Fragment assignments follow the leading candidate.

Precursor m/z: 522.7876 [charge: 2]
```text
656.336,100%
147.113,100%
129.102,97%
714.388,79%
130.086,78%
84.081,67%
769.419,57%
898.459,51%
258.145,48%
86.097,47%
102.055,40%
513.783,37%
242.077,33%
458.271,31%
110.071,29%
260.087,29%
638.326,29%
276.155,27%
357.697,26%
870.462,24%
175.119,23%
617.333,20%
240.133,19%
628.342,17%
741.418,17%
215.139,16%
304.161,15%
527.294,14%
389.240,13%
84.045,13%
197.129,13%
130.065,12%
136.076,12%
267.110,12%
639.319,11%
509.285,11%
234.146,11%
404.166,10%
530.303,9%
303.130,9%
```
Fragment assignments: 147.113 = y1 | 276.155 = y2 | 389.240 = y3 | 458.271 = y7(2+) | 527.294 = b4 | 656.336 = b5 | 769.419 = b6 | 898.459 = b7 | 129.102 = y1-H2O | 130.086 = y1-NH3 | 258.145 = y2-H2O | 509.285 = b4-H2O | 638.326 = b5-H2O | 639.319 = b5-NH3 | 102.055 = a1 | 215.139 = a2 | 628.342 = a5 | 870.462 = a7 | 513.783 = p-H2O(2+) | 84.045 = immonium E-H2O | 84.081 = immonium K-NH3 | 86.097 = immonium L/I
First choice: ELRQELEK 0.98
Modified residues: none; Chemical formula: C44H77N13O16; Monoisotopic mass: 1043.5611 Da; Mass error: -0.5 ppm; Bond coverage: 5 of 7; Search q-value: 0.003; Observed mass: 1043.561 Da

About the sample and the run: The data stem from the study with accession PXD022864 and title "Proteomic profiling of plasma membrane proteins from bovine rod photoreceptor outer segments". The study's record names Bos taurus and Mus musculus. The peptides result from digestion with trypsin. Instrument and fragmentation method: Q Exactive HF, HCD.